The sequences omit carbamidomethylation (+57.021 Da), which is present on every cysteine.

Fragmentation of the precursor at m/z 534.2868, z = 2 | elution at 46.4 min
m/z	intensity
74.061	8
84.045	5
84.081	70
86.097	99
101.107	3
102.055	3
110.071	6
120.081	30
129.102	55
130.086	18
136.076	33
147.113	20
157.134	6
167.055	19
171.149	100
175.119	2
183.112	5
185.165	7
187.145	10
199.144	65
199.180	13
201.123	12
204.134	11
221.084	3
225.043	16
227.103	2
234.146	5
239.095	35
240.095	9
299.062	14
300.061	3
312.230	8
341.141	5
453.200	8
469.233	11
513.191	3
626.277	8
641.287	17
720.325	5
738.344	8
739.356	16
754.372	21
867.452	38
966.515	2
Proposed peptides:
#1 TVKLIAIEK, carrying an iron(III) ion in place of three protons (+52.911 Da) at an undetermined site [medium, 70%]
Precursor neutral mass: 1066.559 Da
Peak assignments:
a1	74.06
immonium K-NH3	84.08
immonium L/I	86.10
immonium K	101.11
y1-H2O	129.10
y1-NH3	130.09
y1	147.11
b2-H2O	183.11
b2	201.12
y4	513.19
y5	626.28
y6	739.36
y7	867.45
y8	966.52

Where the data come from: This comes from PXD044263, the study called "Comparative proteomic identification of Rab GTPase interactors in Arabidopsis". The analysed material came from Arabidopsis thaliana. The sample: strain: Col-0; material: roots; treatment: naphthyl acetic acid; dose: 5 µM; time: 3 days after treatment (17 days growth); medium: 0.3x Murashige and Skoog, 1% sucrose, liquid; extract: anti-GFP co-immunoprecipitation of crosslinked microsomes. The proteins underwent trypsin digestion. MS instrument: Q Exactive.